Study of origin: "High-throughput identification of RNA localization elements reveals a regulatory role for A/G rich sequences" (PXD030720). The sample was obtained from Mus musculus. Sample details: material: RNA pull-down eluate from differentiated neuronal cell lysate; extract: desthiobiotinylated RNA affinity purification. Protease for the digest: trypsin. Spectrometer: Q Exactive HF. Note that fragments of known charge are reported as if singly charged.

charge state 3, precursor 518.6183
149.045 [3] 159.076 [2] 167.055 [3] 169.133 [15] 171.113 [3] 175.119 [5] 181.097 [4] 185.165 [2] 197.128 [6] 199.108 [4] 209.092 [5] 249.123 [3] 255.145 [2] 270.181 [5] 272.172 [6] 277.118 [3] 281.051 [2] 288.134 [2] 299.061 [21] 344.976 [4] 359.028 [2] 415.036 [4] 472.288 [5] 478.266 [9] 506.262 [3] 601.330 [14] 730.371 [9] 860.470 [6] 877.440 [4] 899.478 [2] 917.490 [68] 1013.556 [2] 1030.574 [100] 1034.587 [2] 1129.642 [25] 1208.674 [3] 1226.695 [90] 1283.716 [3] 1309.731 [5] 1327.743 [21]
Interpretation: EPTPVLGSGASVGR[Methyl]GR 35%
Observed mass: 1552.833 Da
Assignments:
159.08 internal AS
169.13 internal PV-CO
171.11 internal LG
175.12 y1
197.13 internal PV
199.11 a2
209.09 b2-H2O
270.18 internal VLG
506.26 b5-H2O
860.47 y9
899.48 y10-H2O
917.49 y10
1013.56 y11-NH3
1030.57 y11
1129.64 y12
1208.67 y13-H2O
1226.70 y13
1309.73 y14-H2O
1327.74 y14